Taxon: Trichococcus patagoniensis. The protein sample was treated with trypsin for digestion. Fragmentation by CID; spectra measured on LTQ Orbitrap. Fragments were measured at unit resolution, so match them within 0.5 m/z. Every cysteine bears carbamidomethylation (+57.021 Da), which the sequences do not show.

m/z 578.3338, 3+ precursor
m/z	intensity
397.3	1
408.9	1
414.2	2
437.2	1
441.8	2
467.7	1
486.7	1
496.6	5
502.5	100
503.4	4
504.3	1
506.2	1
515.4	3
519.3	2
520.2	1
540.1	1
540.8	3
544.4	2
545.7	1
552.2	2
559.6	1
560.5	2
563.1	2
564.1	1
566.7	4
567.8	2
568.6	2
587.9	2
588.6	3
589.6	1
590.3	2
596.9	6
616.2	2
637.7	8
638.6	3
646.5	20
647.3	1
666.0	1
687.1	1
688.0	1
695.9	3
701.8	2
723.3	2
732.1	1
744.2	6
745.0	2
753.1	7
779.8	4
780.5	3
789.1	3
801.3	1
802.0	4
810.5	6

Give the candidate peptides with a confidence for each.
LDNVVYRLGLASTRR
Match probability: 0.99

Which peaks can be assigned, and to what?
502.5: y13+++ | 515.4: y9++ | 519.3: y4 | 596.9: y10++ | 637.7: y11-H2O++ or y11-NH3++ | 646.5: y11++ | 695.9: y12++ | 753.1: y13++ | 810.5: y14++

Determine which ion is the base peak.
mz=502.5; ion=y13+++; description=the last 13 residues (NVVYRLGLASTRR), charge 3+

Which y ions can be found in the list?
y4, y9, y10, y11, y12, y13 and y14.

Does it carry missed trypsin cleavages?
After R7 and R14; 2 in total.